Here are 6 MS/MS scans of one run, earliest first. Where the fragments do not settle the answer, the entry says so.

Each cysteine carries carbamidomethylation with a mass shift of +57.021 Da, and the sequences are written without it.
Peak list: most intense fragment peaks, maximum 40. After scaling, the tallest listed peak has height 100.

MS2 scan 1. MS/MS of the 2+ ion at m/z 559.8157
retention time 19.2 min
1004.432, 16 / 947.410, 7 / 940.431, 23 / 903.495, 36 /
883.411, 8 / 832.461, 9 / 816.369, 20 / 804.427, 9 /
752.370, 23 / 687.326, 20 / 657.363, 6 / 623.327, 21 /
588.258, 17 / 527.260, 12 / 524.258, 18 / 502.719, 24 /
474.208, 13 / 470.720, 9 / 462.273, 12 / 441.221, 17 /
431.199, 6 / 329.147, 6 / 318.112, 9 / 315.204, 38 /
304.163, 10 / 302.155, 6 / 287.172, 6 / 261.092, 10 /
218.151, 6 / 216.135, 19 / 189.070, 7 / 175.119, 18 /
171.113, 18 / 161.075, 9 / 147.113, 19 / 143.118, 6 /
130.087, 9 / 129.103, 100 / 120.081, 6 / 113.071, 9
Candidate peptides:
1. SKAEQIFPAK (prob. 0.99)
Identified fragments: 129.103: y1-H2O; 315.204: y3; 903.495: y8; 216.135: b2; 147.113: y1; 462.273: y4; 832.461: y7; 130.087: y1-NH3; 804.427: b7; 287.172: b3; 120.081: imm. F; 657.363: b6; 329.147: internal AEQ; 218.151: y2

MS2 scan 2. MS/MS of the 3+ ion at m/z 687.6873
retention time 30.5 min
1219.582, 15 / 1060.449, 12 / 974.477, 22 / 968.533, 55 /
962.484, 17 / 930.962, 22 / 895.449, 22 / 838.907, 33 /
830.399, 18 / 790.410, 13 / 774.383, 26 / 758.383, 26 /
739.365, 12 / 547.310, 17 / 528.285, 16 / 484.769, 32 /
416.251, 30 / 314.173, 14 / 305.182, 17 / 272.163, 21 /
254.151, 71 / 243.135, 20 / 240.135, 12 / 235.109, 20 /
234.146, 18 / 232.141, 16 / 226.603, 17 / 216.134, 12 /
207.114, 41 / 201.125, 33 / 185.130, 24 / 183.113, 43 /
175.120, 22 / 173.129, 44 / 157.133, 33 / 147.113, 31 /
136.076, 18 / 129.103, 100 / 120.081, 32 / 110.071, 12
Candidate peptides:
1. LSALEAEKEQTANELEASK (prob. 0.99)
Identified fragments: 129.103: y1-H2O; 254.151: b3-H2O; 173.129: a2; 183.113: b2-H2O; 157.133: internal AL-CO; 201.125: b2; 838.907: y15^2; 147.113: y1; 774.383: y14^2; 185.130: internal AL; 974.477: y18^2; 895.449: y16^2; 930.962: y17^2; 272.163: b3; 243.135: internal LE; 234.146: y2; 830.399: y15-NH3^2; 962.484: y9; 305.182: y3; 547.310: y5; 1219.582: y11; 314.173: internal ALE; 216.134: y2-H2O

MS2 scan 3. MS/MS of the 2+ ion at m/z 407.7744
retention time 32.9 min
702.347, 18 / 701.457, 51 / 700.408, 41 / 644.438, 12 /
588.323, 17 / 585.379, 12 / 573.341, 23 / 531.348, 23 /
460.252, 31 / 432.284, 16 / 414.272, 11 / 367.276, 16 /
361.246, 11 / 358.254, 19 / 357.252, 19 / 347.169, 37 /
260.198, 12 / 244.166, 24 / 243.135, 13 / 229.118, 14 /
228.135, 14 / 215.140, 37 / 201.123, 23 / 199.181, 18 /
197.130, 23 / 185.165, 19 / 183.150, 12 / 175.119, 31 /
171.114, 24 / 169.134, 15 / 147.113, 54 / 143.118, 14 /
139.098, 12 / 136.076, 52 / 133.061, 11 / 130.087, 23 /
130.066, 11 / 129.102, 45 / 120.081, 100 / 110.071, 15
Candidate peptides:
1. LGLVATIK (prob. 0.99)
Identified fragments: 147.113: y1; 701.457: y7; 129.102: y1-H2O; 171.114: b2; 531.348: y5; 130.087: y1-NH3; 432.284: y4; 143.118: a2; 644.438: y6; 260.198: y2; 414.272: y4-H2O; 361.246: y3

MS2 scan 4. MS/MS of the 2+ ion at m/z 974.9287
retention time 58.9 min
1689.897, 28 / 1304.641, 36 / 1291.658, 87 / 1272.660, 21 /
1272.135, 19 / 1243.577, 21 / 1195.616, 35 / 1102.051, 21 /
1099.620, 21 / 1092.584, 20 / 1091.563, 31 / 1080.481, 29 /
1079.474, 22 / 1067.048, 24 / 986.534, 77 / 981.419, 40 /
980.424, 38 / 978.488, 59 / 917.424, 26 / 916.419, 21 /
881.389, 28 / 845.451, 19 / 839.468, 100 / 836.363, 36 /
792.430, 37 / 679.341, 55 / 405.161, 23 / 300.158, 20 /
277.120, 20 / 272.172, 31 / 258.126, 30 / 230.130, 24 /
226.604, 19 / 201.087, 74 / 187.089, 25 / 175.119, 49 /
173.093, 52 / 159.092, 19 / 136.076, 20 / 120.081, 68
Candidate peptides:
1. IGFEEMYVGSPGSM[+15.9949]WDK (prob. 0.60)
Identified fragments: 120.081: imm. F; 981.419: y9 13C; 980.424: y9; 836.363: y7; 1080.481: y10 13C; 1079.474: y10; 916.419: y9-CH4SO; 136.076: imm. Y; 159.092: imm. W

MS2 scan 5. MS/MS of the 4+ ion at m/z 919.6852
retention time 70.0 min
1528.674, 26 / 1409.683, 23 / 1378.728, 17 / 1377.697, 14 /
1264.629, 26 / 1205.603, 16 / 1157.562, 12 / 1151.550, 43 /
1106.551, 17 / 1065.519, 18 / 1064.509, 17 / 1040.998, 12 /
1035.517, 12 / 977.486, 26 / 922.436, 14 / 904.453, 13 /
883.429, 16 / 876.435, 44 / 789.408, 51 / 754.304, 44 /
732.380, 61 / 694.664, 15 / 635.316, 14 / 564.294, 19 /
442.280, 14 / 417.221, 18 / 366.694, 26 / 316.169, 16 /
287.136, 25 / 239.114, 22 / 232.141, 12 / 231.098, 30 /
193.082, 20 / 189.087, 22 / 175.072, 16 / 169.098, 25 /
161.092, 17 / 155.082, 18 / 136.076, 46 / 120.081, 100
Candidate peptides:
1. THVGIDPDAHIDLHELGMELCSEALEETVTSEK (prob. 0.60)
Identified fragments: 239.114: b2; 1106.551: y10; 922.436: y8; 1040.998: b19^2; 1035.517: y9

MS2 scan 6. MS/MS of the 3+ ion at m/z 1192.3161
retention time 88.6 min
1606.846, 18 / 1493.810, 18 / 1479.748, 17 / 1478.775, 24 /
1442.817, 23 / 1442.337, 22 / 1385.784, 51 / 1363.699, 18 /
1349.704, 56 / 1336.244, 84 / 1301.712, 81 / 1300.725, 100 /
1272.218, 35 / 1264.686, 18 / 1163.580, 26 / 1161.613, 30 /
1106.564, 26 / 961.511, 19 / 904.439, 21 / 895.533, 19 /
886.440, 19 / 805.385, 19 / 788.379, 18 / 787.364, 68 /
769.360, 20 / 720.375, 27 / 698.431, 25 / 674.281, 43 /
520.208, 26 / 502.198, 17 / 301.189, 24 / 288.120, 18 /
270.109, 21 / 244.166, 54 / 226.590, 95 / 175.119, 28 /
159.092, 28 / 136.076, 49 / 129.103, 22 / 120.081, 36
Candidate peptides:
1. ATMTDATLVAGPTLTGLALAVEKPGSFIVEYNVPK (prob. 0.90)
Identified fragments: 1300.725: y25^2; 1336.244: y26^2; 787.364: b8-H2O; 1349.704: y12; 244.166: y2; 1385.784: y27^2; 136.076: imm. Y; 674.281: b7-H2O; 120.081: imm. F; 1272.218: y24^2; 520.208: b5; 1442.337: y28^2; 129.103: y1-H2O; 904.439: b9; 270.109: internal TDA-H2O; 805.385: b8; 886.440: b9-H2O; 288.120: internal TDA; 1606.846: y14; 502.198: b5-H2O

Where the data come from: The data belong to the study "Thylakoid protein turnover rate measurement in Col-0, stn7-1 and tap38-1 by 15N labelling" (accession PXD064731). The sample originates from Arabidopsis thaliana. Thylakoid proteins reduced (TCEP), alkylated (iodoacetamide), trypsin in-solution digest, C18 desalting; nano-LC (Ultimate 3000, PepMap C18) on Orbitrap Exploris 240 with a long acetonitrile gradient; 15N metabolic labelling for turnover. The proteins had been digested by trypsin. These are HCD spectra acquired on Orbitrap Exploris 240.